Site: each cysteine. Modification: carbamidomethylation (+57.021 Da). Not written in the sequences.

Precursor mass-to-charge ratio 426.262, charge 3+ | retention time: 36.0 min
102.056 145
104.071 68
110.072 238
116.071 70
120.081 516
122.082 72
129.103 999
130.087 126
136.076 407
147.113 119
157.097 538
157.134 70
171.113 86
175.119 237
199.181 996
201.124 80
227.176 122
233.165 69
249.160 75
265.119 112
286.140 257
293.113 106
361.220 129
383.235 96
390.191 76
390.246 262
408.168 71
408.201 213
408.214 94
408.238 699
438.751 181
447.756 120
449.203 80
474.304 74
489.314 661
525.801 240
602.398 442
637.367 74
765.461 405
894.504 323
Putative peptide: LIGVEYIVSRK (prob. 99%)
Modified residues: none
Theoretical neutral mass: 1275.7551 Da
Intensity explained: 70%
Backbone bonds with an ion: 7 of 10
Measured neutral mass: 1275.764 Da
Identified fragments: immonium E = 102.056, y1-H2O = 129.103, y1-NH3 = 130.087, immonium Y = 136.076, y1 = 147.113, int. GV = 157.097, int. IG = 171.113, a2 = 199.181, b2 = 227.176, int. EY-CO = 265.119, int. GVE = 286.140, int. EY = 293.113, y6^2 = 383.235, y3 = 390.246, y7-H2O^2 = 438.751, y7^2 = 447.756, int. GVEY = 449.203, y4 = 489.314, y9^2 = 525.801, y5 = 602.398, y6 = 765.461, y7 = 894.504

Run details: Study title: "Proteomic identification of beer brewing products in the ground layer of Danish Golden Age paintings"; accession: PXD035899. Recorded for this sample: material: painting ground layer (canvas). Proteolysis: trypsin. Instrument: Q Exactive HF (fragmentation by HCD).